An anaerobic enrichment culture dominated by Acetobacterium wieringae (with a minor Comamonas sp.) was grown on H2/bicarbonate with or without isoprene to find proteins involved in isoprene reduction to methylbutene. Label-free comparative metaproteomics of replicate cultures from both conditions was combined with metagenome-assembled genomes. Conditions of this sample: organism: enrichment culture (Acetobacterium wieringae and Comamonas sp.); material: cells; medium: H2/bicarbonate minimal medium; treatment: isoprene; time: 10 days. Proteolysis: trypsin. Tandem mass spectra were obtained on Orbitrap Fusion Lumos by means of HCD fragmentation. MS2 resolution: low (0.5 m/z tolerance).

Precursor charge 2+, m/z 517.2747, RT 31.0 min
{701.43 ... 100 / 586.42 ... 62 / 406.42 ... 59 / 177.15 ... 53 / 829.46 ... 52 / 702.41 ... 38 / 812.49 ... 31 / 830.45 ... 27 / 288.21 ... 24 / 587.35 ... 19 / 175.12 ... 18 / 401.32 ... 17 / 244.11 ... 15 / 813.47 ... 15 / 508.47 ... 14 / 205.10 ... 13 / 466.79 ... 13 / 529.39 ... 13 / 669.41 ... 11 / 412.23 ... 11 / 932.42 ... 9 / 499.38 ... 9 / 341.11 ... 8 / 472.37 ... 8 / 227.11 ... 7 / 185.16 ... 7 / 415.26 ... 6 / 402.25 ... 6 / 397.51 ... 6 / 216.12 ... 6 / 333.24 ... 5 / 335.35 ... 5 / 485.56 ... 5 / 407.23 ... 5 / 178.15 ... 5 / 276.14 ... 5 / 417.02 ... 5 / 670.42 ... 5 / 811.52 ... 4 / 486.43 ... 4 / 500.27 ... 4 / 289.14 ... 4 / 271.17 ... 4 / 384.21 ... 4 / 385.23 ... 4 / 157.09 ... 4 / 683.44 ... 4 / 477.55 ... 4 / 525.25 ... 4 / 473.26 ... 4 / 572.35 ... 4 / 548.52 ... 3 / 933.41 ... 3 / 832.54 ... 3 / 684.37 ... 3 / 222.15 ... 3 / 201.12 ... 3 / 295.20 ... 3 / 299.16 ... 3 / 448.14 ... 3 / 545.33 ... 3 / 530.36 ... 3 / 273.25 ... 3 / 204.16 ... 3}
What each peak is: y1 +R = 175.12, y2 +I = 288.21, y3 +L = 401.32, y4 +A = 472.37, y5 +G = 529.39, y6 +G = 586.42, y7 +D = 701.43, y8 +Q = 829.46, y8 2+ = 415.26, b2 +GF = 205.10, b3 +Q = 333.24, b4 +D = 448.14, y1-H2O = 157.09, y2-NH3 = 271.17, y7-H2O = 683.44, y8-H2O = 811.52, y8-NH3 = 812.49, y8-H2O 2+ = 406.42, a2 = 177.15, prec-H2O 2+ = 508.47, y3 isotope = 402.25, y5 isotope = 530.36, y6 isotope = 587.35, y7 isotope = 702.41, y8-NH3 isotope = 813.47, y8 isotope = 830.45
Possible peptides: {"GFQDGGALIR": "99%"}
PTMs: none
Calculated mass: 1032.5352 Da
Error: -0.4 ppm
Share of listed intensity explained: 75%
Observed mass: 1032.535 Da